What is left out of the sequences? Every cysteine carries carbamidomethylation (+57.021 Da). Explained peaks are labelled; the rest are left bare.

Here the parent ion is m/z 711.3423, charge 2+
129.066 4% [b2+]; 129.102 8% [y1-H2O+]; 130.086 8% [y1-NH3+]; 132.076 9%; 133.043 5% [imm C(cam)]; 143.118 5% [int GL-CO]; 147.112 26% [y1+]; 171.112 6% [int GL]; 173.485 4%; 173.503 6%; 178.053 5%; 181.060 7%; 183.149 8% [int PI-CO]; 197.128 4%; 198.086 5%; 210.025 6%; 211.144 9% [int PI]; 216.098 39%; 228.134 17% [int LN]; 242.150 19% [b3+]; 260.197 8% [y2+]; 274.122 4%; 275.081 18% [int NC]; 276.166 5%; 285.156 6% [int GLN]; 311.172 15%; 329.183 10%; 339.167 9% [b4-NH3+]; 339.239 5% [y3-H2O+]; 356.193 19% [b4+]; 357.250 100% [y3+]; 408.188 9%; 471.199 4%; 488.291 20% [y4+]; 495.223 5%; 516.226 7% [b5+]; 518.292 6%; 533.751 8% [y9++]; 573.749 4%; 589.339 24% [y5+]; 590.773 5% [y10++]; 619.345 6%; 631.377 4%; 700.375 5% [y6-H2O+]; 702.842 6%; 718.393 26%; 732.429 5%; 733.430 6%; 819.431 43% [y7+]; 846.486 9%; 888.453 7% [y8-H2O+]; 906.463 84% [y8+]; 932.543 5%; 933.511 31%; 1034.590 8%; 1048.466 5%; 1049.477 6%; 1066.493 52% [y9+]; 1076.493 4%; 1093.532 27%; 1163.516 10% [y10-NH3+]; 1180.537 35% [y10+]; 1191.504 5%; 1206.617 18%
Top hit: AGLNCSTETMPIK - near certain
Molecular formula: C58H100N16O21S2 | Calculated monoisotopic mass: 1420.6690 Da | Mass error: +0.7 ppm | Explained intensity: 65% | Bond coverage: 10 of 12 | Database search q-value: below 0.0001 | Source protein: Eukaryotic translation initiation factor 2 subunit 1 (Eif2s1, Q6ZWX6) | Observed mass: 1420.670 Da | Order not shown by the fragments: A1-G2, T7-E8

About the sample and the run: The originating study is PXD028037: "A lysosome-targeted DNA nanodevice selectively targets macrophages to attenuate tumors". The sample was obtained from Mus musculus. Cells lysed in 4% sodium deoxycholate, reduced with DTT, alkylated with iodoacetamide, trypsin digested overnight, SDC removed by TFA precipitation, desalted on Oasis HLB µElution plate; LC-MS/MS on Orbitrap Fusion Lumos. Digestion of the proteins employed trypsin. Peptides were fragmented with HCD and the spectra were recorded on Orbitrap Fusion Lumos.